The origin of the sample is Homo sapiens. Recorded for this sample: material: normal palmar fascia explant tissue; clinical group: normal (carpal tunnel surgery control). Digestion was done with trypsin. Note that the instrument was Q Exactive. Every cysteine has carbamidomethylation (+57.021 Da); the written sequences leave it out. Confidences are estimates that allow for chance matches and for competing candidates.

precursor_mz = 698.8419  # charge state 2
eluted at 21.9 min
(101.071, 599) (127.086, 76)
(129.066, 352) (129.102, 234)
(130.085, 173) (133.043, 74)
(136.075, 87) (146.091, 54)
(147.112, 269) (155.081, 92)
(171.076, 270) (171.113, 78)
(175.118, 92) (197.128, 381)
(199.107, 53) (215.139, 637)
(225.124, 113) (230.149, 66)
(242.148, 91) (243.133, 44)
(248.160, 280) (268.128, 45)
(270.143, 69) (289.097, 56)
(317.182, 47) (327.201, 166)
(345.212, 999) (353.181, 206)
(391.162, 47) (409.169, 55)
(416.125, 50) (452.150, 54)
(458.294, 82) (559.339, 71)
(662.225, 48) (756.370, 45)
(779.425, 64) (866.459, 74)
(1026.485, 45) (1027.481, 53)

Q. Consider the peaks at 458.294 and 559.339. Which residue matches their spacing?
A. The observed gap, 101.045, agrees with the residue mass of threonine (T), 101.048.

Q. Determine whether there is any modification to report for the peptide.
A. Modifications to report: none.

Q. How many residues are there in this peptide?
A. Residues: 12.

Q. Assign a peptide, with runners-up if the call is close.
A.
1. EIQCSGYTLPTK [99%]

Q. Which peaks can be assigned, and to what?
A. 147.112: y1 +K, 248.160: y2 +T, 345.212: y3 +P, 458.294: y4 +L, 559.339: y5 +T, 779.425: y7 +GY, 866.459: y8 +S, 1026.485: y9 +C, 243.133: b2 +EI, 129.102: y1-H2O, 130.085: y1-NH3, 230.149: y2-H2O, 327.201: y3-H2O, 225.124: b2-H2O, 353.181: b3-H2O, 215.139: a2, 171.113: int. PT-CO, 199.107: int. PT, 242.148: int. IQ, 289.097: int. QC, 409.169: int. SGYT, 101.071: Q immonium, 133.043: C(cam) immonium, 136.075: Y immonium, 1027.481: y9 iso1